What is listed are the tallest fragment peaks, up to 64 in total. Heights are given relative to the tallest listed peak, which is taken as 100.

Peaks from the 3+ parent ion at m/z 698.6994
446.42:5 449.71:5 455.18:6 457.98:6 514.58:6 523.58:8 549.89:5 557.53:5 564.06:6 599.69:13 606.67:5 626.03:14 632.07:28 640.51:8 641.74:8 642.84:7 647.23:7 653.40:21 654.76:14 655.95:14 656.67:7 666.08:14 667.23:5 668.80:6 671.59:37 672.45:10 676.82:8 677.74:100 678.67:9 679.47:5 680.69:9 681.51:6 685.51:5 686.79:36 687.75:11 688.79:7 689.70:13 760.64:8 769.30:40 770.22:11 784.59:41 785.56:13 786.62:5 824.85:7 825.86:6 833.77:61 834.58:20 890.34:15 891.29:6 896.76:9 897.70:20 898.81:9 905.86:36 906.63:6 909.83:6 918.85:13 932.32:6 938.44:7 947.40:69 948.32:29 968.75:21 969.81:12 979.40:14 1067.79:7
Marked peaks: y_4 (446.42); y_6 (640.51); y_8 (784.59); y_9 (897.70); y_10 (968.75); y_11 (1067.79); y_18²⁺ (905.86); y_19²⁺ (979.40); b_6 (671.59); b_10²⁺ (564.06); b_11²⁺ (599.69); b_18²⁺ (932.32); b_6-H2O or y_19³⁺ (653.40); b_6 isotope (672.45); y_8 isotope (785.56); y_9 isotope (898.81); y_10 isotope (969.81)
Best candidate: HM[+15.9949]GLTDKDIVALSGGHTLGR
Confidence: firm
Modifications: oxidation on M2
Chemical formula: C88H148N28O29S
Calculated mass: 2093.0688 Da
Precursor mass error: +3.6 ppm
Bond coverage: 10 of 19
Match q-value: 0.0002
Observed mass: 2093.076 Da
Order not fixed by the main ion series: G3-D6, K7-I9, S13-G14, G15-H16, T17-L18, G19-R20

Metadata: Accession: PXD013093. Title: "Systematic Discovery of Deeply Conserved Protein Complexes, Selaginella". Sample from Selaginella moellendorffii. Conditions of this sample: run type: fraction series; material: green tissue; extract: native protein extract, size exclusion chromatography; fraction: SEC fraction 23. Proteolysis: trypsin. Tandem mass spectra were obtained on Orbitrap Fusion Lumos. Fragment tolerance: 0.5 m/z.